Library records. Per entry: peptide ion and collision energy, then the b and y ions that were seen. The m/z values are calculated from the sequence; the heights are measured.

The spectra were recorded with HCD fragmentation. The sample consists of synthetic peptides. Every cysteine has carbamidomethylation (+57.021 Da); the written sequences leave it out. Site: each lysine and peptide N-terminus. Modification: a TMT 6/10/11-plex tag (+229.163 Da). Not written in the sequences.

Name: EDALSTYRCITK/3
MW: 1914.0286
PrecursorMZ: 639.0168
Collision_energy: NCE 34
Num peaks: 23
359.213 22 b1
375.723 3 y4++
376.276 44 y1
453.773 4 y5++
474.240 70 b2
477.323 78 y2
535.305 10 y6++
545.277 24 b3
583.306 46 b8++
585.829 6 y7++
590.407 33 y3
629.345 23 y8++
658.361 33 b4
663.321 13 b9++
685.887 11 y9++
719.864 5 b10++
721.405 100 y10++
745.393 21 b5
750.438 47 y4
770.387 6 b11++
778.919 27 y11++
846.441 17 b6
1009.504 4 b7

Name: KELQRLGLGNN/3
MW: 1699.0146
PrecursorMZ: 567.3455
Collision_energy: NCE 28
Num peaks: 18
133.061 95 y1
247.104 18 y2
294.218 32 b1++
304.125 9 y3
358.739 100 b2++
415.281 27 b3++
417.209 5 y4
479.310 18 b4++
557.361 27 b5++
613.903 5 b6++
642.414 9 b7++
698.956 18 b8++
727.466 23 b9++
743.416 9 y7
784.488 55 b10++
871.474 9 y8
984.559 18 y9
1113.601 9 y10

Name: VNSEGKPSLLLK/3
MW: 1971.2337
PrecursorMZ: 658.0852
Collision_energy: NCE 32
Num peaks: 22
329.239 29 b1
376.276 30 y1
443.282 9 b2
450.310 3 y6++
489.360 27 y2
530.314 5 b3
537.321 100 b6++
585.848 4 b7++
602.444 22 y3
629.364 14 b8++
659.356 20 b4
685.906 32 b9++
715.528 9 y4
716.378 4 b5
721.971 8 y9++
742.448 38 b10++
765.487 16 y10++
798.990 23 b11++
802.560 7 y5
822.508 60 y11++
899.613 62 y6
1073.635 6 b6

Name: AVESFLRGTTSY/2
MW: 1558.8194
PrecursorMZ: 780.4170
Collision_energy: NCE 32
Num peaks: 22
182.081 15 y1
269.113 28 y2
301.207 98 b1
370.161 8 y3
400.276 57 b2
471.209 3 y4
516.806 63 b7++
528.230 4 y5
529.318 75 b3
545.316 10 b8++
595.840 9 b9++
616.350 50 b4
646.364 29 b10++
684.331 16 y6
689.880 55 b11++
763.419 100 b5
797.415 19 y7
876.503 70 b6
944.484 18 y8
1031.516 87 y9
1160.558 71 y10
1259.627 86 y11

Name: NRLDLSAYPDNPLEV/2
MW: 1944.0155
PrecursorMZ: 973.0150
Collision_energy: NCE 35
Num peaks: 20
247.129 5 y2
344.213 2 b1
360.213 2 y3
457.266 18 y4
500.293 23 b7++
581.825 50 b8++
613.398 4 b3
687.864 87 b10++
728.425 28 b4
744.886 100 b11++
783.388 4 y7
793.412 33 b12++
849.954 10 b13++
914.476 9 b14++
928.541 5 b6
999.578 19 b7
1162.642 41 b8
1217.605 1 y11
1374.721 25 b10
1488.764 20 b11

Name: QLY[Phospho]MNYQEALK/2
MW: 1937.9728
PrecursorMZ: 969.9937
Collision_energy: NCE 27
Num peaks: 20
358.229 65 b1
376.276 100 y1
471.313 35 b2
489.360 27 y2
560.397 41 y3
689.440 21 y4
714.343 18 b3
817.498 11 y5
845.383 12 b4
959.426 15 b5
980.561 15 y6
1094.604 11 y7
1122.489 10 b6
1225.645 7 y8
1250.548 9 b7
1379.590 11 b8
1450.628 9 b9
1468.674 7 y9
1563.712 11 b10
1581.759 10 y10

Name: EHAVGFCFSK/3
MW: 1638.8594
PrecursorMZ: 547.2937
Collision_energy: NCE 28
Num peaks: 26
232.158 1 y2++
248.639 20 b2++
284.158 52 b3++
305.692 7 y3++
333.692 36 b4++
359.213 3 b1
362.203 100 b5++
376.276 27 y1
385.707 35 y4++
435.737 29 b6++
459.241 5 y5++
463.308 74 y2
487.752 1 y6++
496.272 12 b2
515.753 37 b7++
537.286 2 y7++
567.309 16 b3
589.287 4 b8++
610.376 39 y3
632.803 2 b9++
666.377 11 b4
723.399 9 b5
770.407 18 y4
870.467 9 b6
917.475 2 y5
974.497 7 y6

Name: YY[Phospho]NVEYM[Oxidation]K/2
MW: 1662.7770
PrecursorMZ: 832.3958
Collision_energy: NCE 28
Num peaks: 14
376.276 100 y1
393.234 61 b1
523.311 38 y2
636.263 26 b2
686.374 70 y3
750.306 31 b3
815.417 55 y4
849.375 58 b4
914.485 14 y5
978.417 83 b5
1028.528 10 y6
1141.480 31 b6
1271.558 13 y7
1288.516 15 b7

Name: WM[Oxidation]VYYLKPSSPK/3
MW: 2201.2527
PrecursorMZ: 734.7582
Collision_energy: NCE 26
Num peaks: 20
372.726 2 y5++
376.276 2 y1
416.250 10 b1
473.328 16 y2
551.355 14 y6++
560.361 5 y3
563.285 3 b2
607.897 7 y7++
647.393 3 y4
662.353 5 b3
689.429 9 y8++
729.915 100 b7++
744.445 75 y5
770.961 10 y9++
778.441 2 b8++
821.957 4 b9++
825.417 4 b4
894.013 11 y11++
988.480 5 b5
1101.564 4 b6

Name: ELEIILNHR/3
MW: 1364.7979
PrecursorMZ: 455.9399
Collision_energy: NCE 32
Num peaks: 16
156.593 1 y2++
175.119 14 y1
213.614 2 y3++
270.156 7 y4++
312.178 8 y2
326.698 6 y5++
359.213 10 b1
383.240 1 y6++
426.221 34 y3
472.297 24 b2
539.305 73 y4
601.339 100 b3
652.389 33 y5
714.424 57 b4
765.473 6 y6
827.508 12 b5

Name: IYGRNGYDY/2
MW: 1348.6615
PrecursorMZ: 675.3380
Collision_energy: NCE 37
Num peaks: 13
182.081 16 y1
297.108 14 y2
343.254 36 b1
360.224 19 b4++
417.245 8 b5++
445.756 5 b6++
506.318 21 b2
527.288 9 b7++
563.339 18 b3
584.801 100 b8++
719.440 5 b4
844.358 31 y7
1007.422 43 y8